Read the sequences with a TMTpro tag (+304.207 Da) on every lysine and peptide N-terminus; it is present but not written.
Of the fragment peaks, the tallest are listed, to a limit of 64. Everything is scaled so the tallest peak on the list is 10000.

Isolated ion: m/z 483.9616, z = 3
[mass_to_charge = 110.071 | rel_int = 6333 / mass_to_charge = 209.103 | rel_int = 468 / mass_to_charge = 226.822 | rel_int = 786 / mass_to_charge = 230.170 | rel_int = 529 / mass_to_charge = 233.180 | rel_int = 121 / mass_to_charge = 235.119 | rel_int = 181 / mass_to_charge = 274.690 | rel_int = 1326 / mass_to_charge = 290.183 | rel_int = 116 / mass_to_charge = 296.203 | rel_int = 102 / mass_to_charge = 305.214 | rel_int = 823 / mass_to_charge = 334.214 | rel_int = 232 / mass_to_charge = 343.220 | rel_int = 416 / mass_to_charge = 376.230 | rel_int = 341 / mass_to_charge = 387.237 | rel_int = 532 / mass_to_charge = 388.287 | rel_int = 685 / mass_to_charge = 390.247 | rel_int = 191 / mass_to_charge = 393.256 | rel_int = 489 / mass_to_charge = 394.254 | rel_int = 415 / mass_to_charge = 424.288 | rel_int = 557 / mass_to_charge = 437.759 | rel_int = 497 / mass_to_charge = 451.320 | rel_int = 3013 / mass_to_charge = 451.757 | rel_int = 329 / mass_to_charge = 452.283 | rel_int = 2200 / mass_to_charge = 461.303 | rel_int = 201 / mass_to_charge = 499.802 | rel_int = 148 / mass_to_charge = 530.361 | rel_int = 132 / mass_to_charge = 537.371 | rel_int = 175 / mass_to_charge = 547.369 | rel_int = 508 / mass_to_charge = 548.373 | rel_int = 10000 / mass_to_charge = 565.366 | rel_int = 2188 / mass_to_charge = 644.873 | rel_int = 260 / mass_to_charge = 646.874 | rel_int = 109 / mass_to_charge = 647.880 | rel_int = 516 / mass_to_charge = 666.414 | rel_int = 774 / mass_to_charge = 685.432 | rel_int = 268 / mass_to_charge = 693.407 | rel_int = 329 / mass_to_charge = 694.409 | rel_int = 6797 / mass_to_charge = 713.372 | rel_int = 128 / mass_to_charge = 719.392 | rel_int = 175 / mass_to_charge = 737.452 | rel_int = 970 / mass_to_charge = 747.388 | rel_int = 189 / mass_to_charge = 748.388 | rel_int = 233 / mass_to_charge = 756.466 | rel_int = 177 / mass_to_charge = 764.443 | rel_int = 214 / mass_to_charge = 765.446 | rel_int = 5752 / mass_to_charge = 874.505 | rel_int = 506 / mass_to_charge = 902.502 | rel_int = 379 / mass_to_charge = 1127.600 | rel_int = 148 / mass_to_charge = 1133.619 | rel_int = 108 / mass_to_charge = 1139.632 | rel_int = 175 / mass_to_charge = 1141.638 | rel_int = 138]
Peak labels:
110.07,Imm-H
209.10,int(AH)
235.12,int(HP)
274.69,y(2)++
305.21,whole tag
343.22,y(3)++
424.29,a(1)
451.32,y(1)
451.76,b(5)++
452.28,b(1)
499.80,y(6)++
530.36,y(2)-H2O
537.37,a(2)
548.37,y(2)
565.37,b(2)
666.41,a(3)
685.43,y(3)
694.41,b(3)
737.45,a(4)
756.47,y(4)
765.45,b(4)
874.51,a(5)
902.50,b(5)
Sequence: FLEAHPK 0.99
Modifications: only the fixed ones | Molecular formula: C56[13C]14H110N12[15N]4O16 | Calculated monoisotopic mass: 1448.8637 Da | Mass error: -0.5 ppm | Explained intensity: 84% | Bonds covered: 6 of 6 | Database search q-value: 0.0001 | Protein: Cys/Met metabolism lyase (PLP-dependent) (Bd1386, Q6MN74) | Species: Bdellovibrio bacteriovorus | Precursor neutral mass: 1448.863 Da | Order not fixed by the main ion series: none

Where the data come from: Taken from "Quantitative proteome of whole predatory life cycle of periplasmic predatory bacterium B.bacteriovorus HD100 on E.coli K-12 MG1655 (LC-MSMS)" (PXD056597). Source organism: Bdellovibrio bacteriovorus HD100. Conditions of this sample: strain: HD100 and K-12 MG1655; material: cell pellet; genotype: wild type; medium: Ca/HEPES buffer. Digestion enzyme: trypsin. Instrument | Orbitrap Fusion Lumos.